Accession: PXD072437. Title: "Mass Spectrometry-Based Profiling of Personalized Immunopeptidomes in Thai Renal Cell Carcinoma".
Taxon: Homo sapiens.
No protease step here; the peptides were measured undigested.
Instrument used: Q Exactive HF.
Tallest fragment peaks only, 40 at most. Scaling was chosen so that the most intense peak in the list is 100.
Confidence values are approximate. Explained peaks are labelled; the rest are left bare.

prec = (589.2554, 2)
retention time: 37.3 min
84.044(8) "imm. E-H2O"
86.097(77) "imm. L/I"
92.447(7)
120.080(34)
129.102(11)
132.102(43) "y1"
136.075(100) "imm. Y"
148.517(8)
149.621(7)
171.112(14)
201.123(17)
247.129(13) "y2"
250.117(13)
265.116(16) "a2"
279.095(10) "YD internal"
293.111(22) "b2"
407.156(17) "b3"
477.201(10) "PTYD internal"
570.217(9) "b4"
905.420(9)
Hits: {"YENYPTYDL": 0.99}
PTMs: none; Chemical formula: C55H72N10O19; Error: -1.1 ppm; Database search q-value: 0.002; Protein match: Protein DEK (DEK, P35659); Residues: 351-359; Measured neutral mass: 1176.496 Da; Order not fixed by the main ion series: Y1-E2, P5-Y7